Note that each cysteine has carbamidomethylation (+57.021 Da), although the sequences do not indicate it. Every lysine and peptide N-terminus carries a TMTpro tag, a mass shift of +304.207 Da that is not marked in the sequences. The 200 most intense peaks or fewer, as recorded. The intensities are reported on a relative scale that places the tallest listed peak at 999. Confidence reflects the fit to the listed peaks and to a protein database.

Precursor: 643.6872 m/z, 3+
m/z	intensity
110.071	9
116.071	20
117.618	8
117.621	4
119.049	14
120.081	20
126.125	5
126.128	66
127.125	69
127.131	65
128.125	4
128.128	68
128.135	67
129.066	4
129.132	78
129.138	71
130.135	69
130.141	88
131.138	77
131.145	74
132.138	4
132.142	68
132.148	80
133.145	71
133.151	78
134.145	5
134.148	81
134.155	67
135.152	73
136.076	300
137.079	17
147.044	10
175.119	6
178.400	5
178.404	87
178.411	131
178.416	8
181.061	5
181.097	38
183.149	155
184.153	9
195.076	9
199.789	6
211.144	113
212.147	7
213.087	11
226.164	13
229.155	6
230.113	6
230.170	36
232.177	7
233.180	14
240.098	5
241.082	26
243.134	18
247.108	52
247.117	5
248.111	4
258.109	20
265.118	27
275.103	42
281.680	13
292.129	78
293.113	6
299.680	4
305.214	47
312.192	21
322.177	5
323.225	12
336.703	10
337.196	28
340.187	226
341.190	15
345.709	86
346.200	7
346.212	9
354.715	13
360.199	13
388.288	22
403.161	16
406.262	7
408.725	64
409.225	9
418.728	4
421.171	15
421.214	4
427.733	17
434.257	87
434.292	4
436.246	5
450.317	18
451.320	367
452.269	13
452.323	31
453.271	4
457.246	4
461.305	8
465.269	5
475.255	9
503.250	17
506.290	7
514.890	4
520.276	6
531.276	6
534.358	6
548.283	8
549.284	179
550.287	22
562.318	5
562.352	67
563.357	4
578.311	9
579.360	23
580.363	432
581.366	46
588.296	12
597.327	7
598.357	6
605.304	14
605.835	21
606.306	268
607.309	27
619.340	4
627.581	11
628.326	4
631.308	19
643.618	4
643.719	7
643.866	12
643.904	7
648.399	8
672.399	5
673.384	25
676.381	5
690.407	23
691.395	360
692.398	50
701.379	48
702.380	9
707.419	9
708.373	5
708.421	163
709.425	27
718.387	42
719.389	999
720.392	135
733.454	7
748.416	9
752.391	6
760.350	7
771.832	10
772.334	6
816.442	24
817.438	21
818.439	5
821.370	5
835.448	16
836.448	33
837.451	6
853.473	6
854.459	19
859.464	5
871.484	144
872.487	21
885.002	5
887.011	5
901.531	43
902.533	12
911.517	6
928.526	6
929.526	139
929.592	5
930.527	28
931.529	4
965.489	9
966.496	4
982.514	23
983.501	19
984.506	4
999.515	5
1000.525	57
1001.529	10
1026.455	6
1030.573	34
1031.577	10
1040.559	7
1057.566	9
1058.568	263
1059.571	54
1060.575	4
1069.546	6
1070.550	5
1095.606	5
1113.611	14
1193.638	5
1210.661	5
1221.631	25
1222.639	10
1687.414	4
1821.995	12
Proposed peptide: EN[Deamidated]GLPLEYQEK (high)
Modifications: deamidation on N2
Calculated mass: 1928.0388 Da
Error: +0.5 ppm
Protein's organism: Homo sapiens
Fragment annotation:
y1: 451.320
y1(2+): 226.164
y2: 580.363
y3: 708.421
y3(2+): 354.715
y4: 871.484
y4(2+): 436.246
y5: 1000.525
y6: 1113.611
y7: 1210.661
y7(2+): 605.835
b1: 434.257
b2: 549.284
b3: 606.306
b4: 719.389
b5: 816.442
b6: 929.526
b7: 1058.568
b8: 1221.631
y1-NH3: 434.292
y2-H2O: 562.352
y2-H2O(2+): 281.680
y3-H2O: 690.407
y3-NH3: 691.395
y3-H2O(2+): 345.709
y3-NH3(2+): 346.200
y4-H2O: 853.473
y4-NH3: 854.459
y4-NH3(2+): 427.733
y5-H2O: 982.514
y5-NH3: 983.501
y6-H2O: 1095.606
y7-NH3: 1193.638
y7-NH3(2+): 597.327
b2-H2O: 531.276
b3-H2O: 588.296
b4-H2O: 701.379
b6-H2O: 911.517
b7-H2O: 1040.559
a1: 406.262
a3: 578.311
a6: 901.531
a7: 1030.573
LP-CO internal: 183.149
LP internal: 211.144
QE-CO internal: 230.113
QE-H2O internal: 240.098
LE internal: 243.134
QE internal: 258.109
EY-CO internal: 265.118
EY-H2O internal: 275.103
YQ internal: 292.129
EY internal: 293.113
PLE-H2O internal: 322.177
PLE internal: 340.187
EYQ-H2O internal: 403.161
EYQ internal: 421.171
LPLE internal: 453.271
PLEY internal: 503.250
PLEYQ internal: 631.308
PLEYQE internal: 760.350
immonium Y: 136.076
cleaved tag: 305.214
reporter ion: 126.125
reporter ion: 126.128
reporter ion: 127.125
reporter ion: 127.131
reporter ion: 128.125
reporter ion: 128.128
reporter ion: 128.135
reporter ion: 129.132
reporter ion: 129.138
reporter ion: 130.135
reporter ion: 130.141
reporter ion: 131.138
reporter ion: 131.145
reporter ion: 132.138
reporter ion: 132.142
reporter ion: 132.148
reporter ion: 133.145
reporter ion: 133.151
reporter ion: 134.145
reporter ion: 134.148
reporter ion: 134.155
reporter ion: 135.152
immonium Y isotope: 137.079
LP-CO internal isotope: 184.153
LP internal isotope: 212.147
PLE internal isotope: 341.190
y3-H2O(2+) isotope: 346.212
y1 isotope: 452.323
b2 isotope: 550.287
y2-H2O isotope: 563.357
y2 isotope: 581.366
b3 isotope: 607.309
y3-NH3 isotope: 692.398
b4-H2O isotope: 702.380
y3 isotope: 709.425
b4 isotope: 720.392
y4 isotope: 872.487
a6 isotope: 902.533
b6 isotope: 930.527
b6 2nd isotope: 931.529
y5-NH3 isotope: 984.506
y5 isotope: 1001.529
a7 isotope: 1031.577
b7 isotope: 1059.571
b7 2nd isotope: 1060.575
b8 isotope: 1222.639

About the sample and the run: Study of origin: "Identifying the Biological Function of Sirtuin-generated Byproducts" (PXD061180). The analysed material came from Homo sapiens. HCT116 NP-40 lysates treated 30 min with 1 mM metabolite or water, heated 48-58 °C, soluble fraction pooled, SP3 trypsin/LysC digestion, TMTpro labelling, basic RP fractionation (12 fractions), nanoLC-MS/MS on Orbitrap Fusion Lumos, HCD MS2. Experimental condition: strain: HCT116; material: cell lysate; extract: soluble fraction after 48-58 °C heat gradient; multiplexed treatments: water control, O-acetyl-ADP-ribose, ADP-ribose, nicotinamide, NAD, AMP (1 mM each). Proteolytic enzyme: trypsin. Fragmentation by HCD; spectra measured on Orbitrap Fusion Lumos.